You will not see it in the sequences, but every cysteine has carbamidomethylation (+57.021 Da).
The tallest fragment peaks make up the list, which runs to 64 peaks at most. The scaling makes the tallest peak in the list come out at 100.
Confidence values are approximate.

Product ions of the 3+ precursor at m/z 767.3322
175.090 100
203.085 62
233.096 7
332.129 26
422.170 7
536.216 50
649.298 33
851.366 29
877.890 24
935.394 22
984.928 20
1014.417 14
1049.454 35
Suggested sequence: AMEVDERPTEQYSDIGGCDK (confidence 90%)
Precursor mass error: +0.6 ppm
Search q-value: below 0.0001
Protein match: 26S protease regulatory subunit 6A (rpt-5, O76371)
Residues: 165-184
Measured neutral mass: 2298.975 Da
Peak annotations: y(3) = 422.170, y(5) = 536.216, y(6) = 649.298, y(8) = 851.366, y(9) = 1014.417, y(15)++ = 877.890, y(16)++ = 935.394, y(17)++ = 984.928, y(18)++ = 1049.454, b(2) = 203.085, b(3) = 332.129, a(2) = 175.090

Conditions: The sample analysed here came from Caenorhabditis elegans. Sample conditions: material: whole animals, neuronal proteins labelled by TurboID; genotype: pan-neuronal pkc-1(A160E) gain of function; pan-neuronal TurboID; time: young adult; extract: streptavidin-enriched proteins, total peptides. Protease used: trypsin. Instrument and fragmentation method: Q Exactive HF, HCD.